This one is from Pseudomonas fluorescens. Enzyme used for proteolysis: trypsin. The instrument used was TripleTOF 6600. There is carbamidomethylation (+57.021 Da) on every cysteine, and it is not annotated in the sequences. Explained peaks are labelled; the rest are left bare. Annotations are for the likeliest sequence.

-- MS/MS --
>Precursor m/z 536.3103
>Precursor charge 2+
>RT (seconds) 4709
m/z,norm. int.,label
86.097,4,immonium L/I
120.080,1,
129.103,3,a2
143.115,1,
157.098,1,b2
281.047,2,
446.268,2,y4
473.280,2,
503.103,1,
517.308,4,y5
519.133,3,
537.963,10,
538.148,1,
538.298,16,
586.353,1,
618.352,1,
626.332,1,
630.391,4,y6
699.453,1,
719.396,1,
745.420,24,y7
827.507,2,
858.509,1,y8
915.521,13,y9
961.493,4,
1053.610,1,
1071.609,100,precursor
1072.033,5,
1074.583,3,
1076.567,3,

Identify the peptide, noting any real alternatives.
1. GVGIDLASLAR (confidence 0.99)

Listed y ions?
y4, y5, y6, y7, y8 and y9.

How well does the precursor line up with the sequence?
Error in ppm: -2.2 (calculated m/z 536.3115).

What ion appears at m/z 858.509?
The peak at m/z 858.509 is the ion y8, which here means the last 8 residues (IDLASLAR), charge 1+.

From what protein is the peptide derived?
Linear gramicidin synthase subunit D (lgrD_2, A0A5E6MUT0), residues 2158 to 2168.